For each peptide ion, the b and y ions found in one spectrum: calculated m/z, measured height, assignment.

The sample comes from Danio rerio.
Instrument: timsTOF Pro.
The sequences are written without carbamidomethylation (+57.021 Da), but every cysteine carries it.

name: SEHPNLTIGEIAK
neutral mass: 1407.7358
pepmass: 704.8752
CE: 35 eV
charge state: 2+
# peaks
mz: 331.234; ab: 78; ann: y3
mz: 451.194; ab: 37; ann: b4
mz: 460.277; ab: 32; ann: y4
mz: 517.298; ab: 83; ann: y5
mz: 565.237; ab: 42; ann: b5
mz: 630.382; ab: 17; ann: y6
mz: 678.321; ab: 14; ann: b6
mz: 731.430; ab: 32; ann: y7
mz: 779.368; ab: 18; ann: b7
mz: 844.514; ab: 100; ann: y8
mz: 892.452; ab: 15; ann: b8
mz: 949.474; ab: 17; ann: b9
mz: 958.557; ab: 14; ann: y9
mz: 1055.609; ab: 88; ann: y10
mz: 1078.516; ab: 46; ann: b10
mz: 1191.600; ab: 28; ann: b11

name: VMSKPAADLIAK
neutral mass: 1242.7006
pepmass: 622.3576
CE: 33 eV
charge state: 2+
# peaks
mz: 218.150; ab: 17; ann: y2
mz: 231.116; ab: 54; ann: b2
mz: 318.148; ab: 41; ann: b3
mz: 331.234; ab: 50; ann: y3
mz: 444.318; ab: 27; ann: y4
mz: 446.243; ab: 7; ann: b4
mz: 543.296; ab: 17; ann: b5
mz: 559.345; ab: 59; ann: y5
mz: 614.333; ab: 33; ann: b6
mz: 630.382; ab: 33; ann: y6
mz: 685.370; ab: 30; ann: b7
mz: 701.419; ab: 25; ann: y7
mz: 798.472; ab: 100; ann: y8
mz: 800.397; ab: 55; ann: b8
mz: 913.481; ab: 54; ann: b9
mz: 926.567; ab: 7; ann: y9
mz: 1013.599; ab: 7; ann: y10
mz: 1026.565; ab: 21; ann: b10
mz: 1097.602; ab: 7; ann: b11
mz: 1144.639; ab: 26; ann: y11

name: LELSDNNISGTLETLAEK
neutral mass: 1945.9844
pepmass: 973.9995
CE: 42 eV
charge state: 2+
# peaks
mz: 243.134; ab: 88; ann: b2
mz: 276.155; ab: 22; ann: y2
mz: 347.193; ab: 100; ann: y3
mz: 356.218; ab: 58; ann: b3
mz: 443.250; ab: 20; ann: b4
mz: 460.277; ab: 27; ann: y4
mz: 558.277; ab: 30; ann: b5
mz: 561.324; ab: 36; ann: y5
mz: 672.320; ab: 42; ann: b6
mz: 690.367; ab: 57; ann: y6
mz: 786.363; ab: 35; ann: b7
mz: 803.451; ab: 31; ann: y7
mz: 899.447; ab: 48; ann: b8
mz: 904.499; ab: 46; ann: y8
mz: 961.520; ab: 7; ann: y9
mz: 986.479; ab: 21; ann: b9
mz: 1043.500; ab: 12; ann: b10
mz: 1048.552; ab: 59; ann: y10
mz: 1144.548; ab: 22; ann: b11
mz: 1161.636; ab: 29; ann: y11
mz: 1275.679; ab: 15; ann: y12
mz: 1487.722; ab: 16; ann: b14
mz: 1504.749; ab: 18; ann: y14

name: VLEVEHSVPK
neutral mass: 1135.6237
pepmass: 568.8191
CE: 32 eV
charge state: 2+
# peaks
mz: 213.160; ab: 33; ann: b2
mz: 244.166; ab: 20; ann: y2
mz: 342.202; ab: 17; ann: b3
mz: 343.234; ab: 74; ann: y3
mz: 430.266; ab: 100; ann: y4
mz: 441.271; ab: 31; ann: b4
mz: 567.325; ab: 100; ann: y5
mz: 570.313; ab: 21; ann: b5
mz: 696.367; ab: 35; ann: y6
mz: 707.372; ab: 30; ann: b6
mz: 794.404; ab: 48; ann: b7
mz: 795.436; ab: 62; ann: y7
mz: 893.473; ab: 36; ann: b8
mz: 924.479; ab: 43; ann: y8
mz: 1037.563; ab: 28; ann: y9

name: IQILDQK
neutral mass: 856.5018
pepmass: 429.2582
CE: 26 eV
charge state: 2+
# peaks
mz: 242.150; ab: 6; ann: b2
mz: 275.171; ab: 19; ann: y2
mz: 355.234; ab: 16; ann: b3
mz: 390.198; ab: 18; ann: y3
mz: 503.282; ab: 100; ann: y4
mz: 616.366; ab: 75; ann: y5
mz: 744.425; ab: 17; ann: y6

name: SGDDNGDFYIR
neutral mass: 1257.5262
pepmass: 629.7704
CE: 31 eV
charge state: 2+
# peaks
mz: 260.088; ab: 30; ann: b3
mz: 288.203; ab: 30; ann: y2
mz: 375.115; ab: 54; ann: b4
mz: 451.266; ab: 100; ann: y3
mz: 489.158; ab: 43; ann: b5
mz: 546.179; ab: 42; ann: b6
mz: 598.335; ab: 70; ann: y4
mz: 661.206; ab: 11; ann: b7
mz: 713.362; ab: 31; ann: y5
mz: 770.383; ab: 68; ann: y6
mz: 808.274; ab: 13; ann: b8
mz: 884.426; ab: 37; ann: y7
mz: 999.453; ab: 39; ann: y8
mz: 1114.480; ab: 25; ann: y9
mz: 1171.501; ab: 24; ann: y10

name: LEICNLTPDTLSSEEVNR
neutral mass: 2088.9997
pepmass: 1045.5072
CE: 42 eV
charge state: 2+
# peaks
mz: 356.218; ab: 31; ann: b3
mz: 516.249; ab: 29; ann: b4
mz: 630.292; ab: 12; ann: b5
mz: 733.348; ab: 40; ann: y6
mz: 743.376; ab: 100; ann: b6
mz: 820.380; ab: 15; ann: y7
mz: 844.423; ab: 49; ann: b7
mz: 933.464; ab: 15; ann: y8
mz: 1246.591; ab: 49; ann: y11

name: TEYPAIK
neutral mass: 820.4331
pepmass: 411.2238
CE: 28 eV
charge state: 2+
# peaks
mz: 231.098; ab: 31; ann: b2
mz: 260.197; ab: 36; ann: y2
mz: 331.234; ab: 27; ann: y3
mz: 394.161; ab: 9; ann: b3
mz: 428.287; ab: 100; ann: y4
mz: 562.251; ab: 12; ann: b5
mz: 591.350; ab: 62; ann: y5
mz: 720.393; ab: 10; ann: y6

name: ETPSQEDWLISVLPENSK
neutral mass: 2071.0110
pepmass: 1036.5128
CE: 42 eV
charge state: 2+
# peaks
mz: 231.098; ab: 73; ann: b2
mz: 415.182; ab: 42; ann: b4
mz: 543.241; ab: 41; ann: b5
mz: 574.283; ab: 100; ann: y5
mz: 672.284; ab: 28; ann: b6
mz: 687.367; ab: 66; ann: y6
mz: 873.468; ab: 38; ann: y8
mz: 986.552; ab: 30; ann: y9
mz: 1529.785; ab: 14; ann: y13

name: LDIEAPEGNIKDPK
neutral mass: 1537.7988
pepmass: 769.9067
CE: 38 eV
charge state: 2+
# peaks
mz: 229.118; ab: 100; ann: b2
mz: 244.166; ab: 16; ann: y2
mz: 342.202; ab: 24; ann: b3
mz: 359.193; ab: 8; ann: y3
mz: 471.245; ab: 62; ann: b4
mz: 487.287; ab: 27; ann: y4
mz: 542.282; ab: 40; ann: b5
mz: 600.372; ab: 29; ann: y5
mz: 639.335; ab: 35; ann: b6
mz: 714.414; ab: 28; ann: y6
mz: 771.436; ab: 31; ann: y7
mz: 825.399; ab: 71; ann: b8
mz: 900.479; ab: 7; ann: y8
mz: 939.442; ab: 6; ann: b9
mz: 997.531; ab: 49; ann: y9
mz: 1052.526; ab: 25; ann: b10
mz: 1068.568; ab: 17; ann: y10
mz: 1180.621; ab: 6; ann: b11
mz: 1197.611; ab: 27; ann: y11
mz: 1295.648; ab: 29; ann: b12
mz: 1310.695; ab: 17; ann: y12
mz: 1425.722; ab: 13; ann: y13

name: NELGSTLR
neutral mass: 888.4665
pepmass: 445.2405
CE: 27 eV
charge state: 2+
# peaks
mz: 244.093; ab: 5; ann: b2
mz: 288.203; ab: 8; ann: y2
mz: 357.177; ab: 8; ann: b3
mz: 389.251; ab: 9; ann: y3
mz: 414.198; ab: 1; ann: b4
mz: 476.283; ab: 17; ann: y4
mz: 501.230; ab: 6; ann: b5
mz: 533.304; ab: 85; ann: y5
mz: 602.278; ab: 5; ann: b6
mz: 646.388; ab: 100; ann: y6
mz: 775.431; ab: 10; ann: y7

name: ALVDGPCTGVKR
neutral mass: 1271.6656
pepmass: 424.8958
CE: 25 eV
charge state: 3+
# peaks
mz: 303.214; ab: 16; ann: y2
mz: 360.695; ab: 3; ann: y6²⁺
mz: 402.282; ab: 19; ann: y3
mz: 409.221; ab: 55; ann: y7²⁺
mz: 437.732; ab: 100; ann: y8²⁺
mz: 456.245; ab: 18; ann: b5
mz: 459.304; ab: 74; ann: y4
mz: 495.245; ab: 66; ann: y9²⁺
mz: 544.779; ab: 23; ann: y10²⁺
mz: 560.352; ab: 52; ann: y5
mz: 720.382; ab: 49; ann: y6
mz: 817.435; ab: 23; ann: y7
mz: 874.456; ab: 9; ann: y8
mz: 989.483; ab: 12; ann: y9

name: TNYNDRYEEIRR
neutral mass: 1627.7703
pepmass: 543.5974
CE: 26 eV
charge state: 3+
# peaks
mz: 222.656; ab: 100; ann: y3²⁺
mz: 287.177; ab: 59; ann: y4²⁺
mz: 379.161; ab: 55; ann: b3
mz: 511.281; ab: 96; ann: y7²⁺
mz: 528.723; ab: 64; ann: b8²⁺
mz: 568.794; ab: 59; ann: y8²⁺
mz: 593.244; ab: 30; ann: b9²⁺
mz: 608.231; ab: 30; ann: b5
mz: 625.815; ab: 59; ann: y9²⁺
mz: 702.389; ab: 66; ann: y5
mz: 707.347; ab: 84; ann: y10²⁺
mz: 727.837; ab: 96; ann: b11²⁺
mz: 764.369; ab: 60; ann: y11²⁺
mz: 1056.438; ab: 62; ann: b8
mz: 1185.481; ab: 49; ann: b9
mz: 1298.565; ab: 12; ann: b10

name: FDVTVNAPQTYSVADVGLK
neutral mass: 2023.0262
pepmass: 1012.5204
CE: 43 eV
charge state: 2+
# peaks
mz: 263.103; ab: 38; ann: b2
mz: 317.218; ab: 100; ann: y3
mz: 362.171; ab: 55; ann: b3
mz: 416.287; ab: 18; ann: y4
mz: 463.219; ab: 66; ann: b4
mz: 531.314; ab: 17; ann: y5
mz: 562.287; ab: 46; ann: b5
mz: 602.351; ab: 16; ann: y6
mz: 676.330; ab: 9; ann: b6
mz: 701.419; ab: 55; ann: y7
mz: 747.367; ab: 35; ann: b7
mz: 788.451; ab: 31; ann: y8
mz: 972.479; ab: 16; ann: b9
mz: 1052.562; ab: 27; ann: y10
mz: 1073.526; ab: 37; ann: b10
mz: 1236.589; ab: 20; ann: b11
mz: 1277.674; ab: 34; ann: y12
mz: 1348.711; ab: 17; ann: y13
mz: 1462.754; ab: 7; ann: y14